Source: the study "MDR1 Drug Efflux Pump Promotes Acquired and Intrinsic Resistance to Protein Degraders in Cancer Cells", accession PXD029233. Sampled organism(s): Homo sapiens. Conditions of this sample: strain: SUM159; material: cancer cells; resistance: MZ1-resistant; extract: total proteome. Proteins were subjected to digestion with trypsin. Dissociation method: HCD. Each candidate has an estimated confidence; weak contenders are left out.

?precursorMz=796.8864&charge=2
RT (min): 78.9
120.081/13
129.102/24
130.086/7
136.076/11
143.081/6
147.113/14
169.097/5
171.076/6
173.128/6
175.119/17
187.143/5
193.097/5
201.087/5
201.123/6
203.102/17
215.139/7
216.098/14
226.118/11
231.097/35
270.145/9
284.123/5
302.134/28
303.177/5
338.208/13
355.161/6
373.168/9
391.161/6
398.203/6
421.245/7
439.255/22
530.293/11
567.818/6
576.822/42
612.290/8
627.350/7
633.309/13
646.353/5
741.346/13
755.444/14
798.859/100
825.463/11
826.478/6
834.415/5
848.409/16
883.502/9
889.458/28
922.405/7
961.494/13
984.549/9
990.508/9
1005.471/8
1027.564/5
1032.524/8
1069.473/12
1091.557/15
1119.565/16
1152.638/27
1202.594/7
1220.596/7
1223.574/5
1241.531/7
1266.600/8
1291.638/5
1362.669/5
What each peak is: 129.102: y1-H2O; 130.086: y1-NH3; 147.113: y1; 203.102: a2; 231.097: b2; 284.123: b3-H2O; 302.134: b3; 355.161: b4-H2O; 373.168: b4; 825.463: y7-CH4SO; 889.458: y7; 990.508: y8; 1091.557: y9; 1202.594: y10-H2O; 1220.596: y10; 1291.638: y11; 1362.669: y12
Best candidate: TEAAETTPM(ox)WQALK
Est. probability: 99%
Molecular formula: C69H109N17O24S; Calculated monoisotopic mass: 1591.7552 Da; Precursor mass error: +1.9 ppm; Cleavages seen: 7 of 13; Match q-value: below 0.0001; Taxon: Homo sapiens; Neutral mass: 1591.758 Da; Residues the ladder does not order: T1-E2, P8-L13